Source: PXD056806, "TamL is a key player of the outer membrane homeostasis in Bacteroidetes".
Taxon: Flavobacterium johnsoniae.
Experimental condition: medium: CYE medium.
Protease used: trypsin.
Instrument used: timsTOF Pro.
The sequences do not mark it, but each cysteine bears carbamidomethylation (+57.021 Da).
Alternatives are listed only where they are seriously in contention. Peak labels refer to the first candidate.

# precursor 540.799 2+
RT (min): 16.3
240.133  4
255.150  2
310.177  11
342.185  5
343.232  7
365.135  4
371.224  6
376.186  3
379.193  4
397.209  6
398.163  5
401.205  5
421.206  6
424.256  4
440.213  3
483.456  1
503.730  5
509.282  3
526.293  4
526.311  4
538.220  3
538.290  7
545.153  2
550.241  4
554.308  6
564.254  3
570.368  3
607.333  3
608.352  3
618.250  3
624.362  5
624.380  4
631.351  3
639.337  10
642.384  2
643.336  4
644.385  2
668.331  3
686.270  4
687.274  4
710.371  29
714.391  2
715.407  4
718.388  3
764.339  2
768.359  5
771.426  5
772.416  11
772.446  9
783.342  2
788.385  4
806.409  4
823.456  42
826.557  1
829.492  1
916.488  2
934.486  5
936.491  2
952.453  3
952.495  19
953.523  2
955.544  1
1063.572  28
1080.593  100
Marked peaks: b2-H2O = 240.133, y2 = 310.177, a3 = 343.232, b3 = 371.224, int. ATVE = 401.205, y3-H2O = 421.206, b4-H2O = 424.256, b5-NH3 = 526.293, y4 = 538.290, b6-H2O = 624.380, y5 = 639.337, b6 = 642.384, y6 = 710.371, b7 = 771.426, y7 = 823.456, b8-H2O = 916.488, b8 = 934.486, y8 = 952.495, parent = 1080.593
Putative peptide: KEIATVEYK [0.99]
Share of listed intensity explained: 60%; Measured neutral mass: 1079.583 Da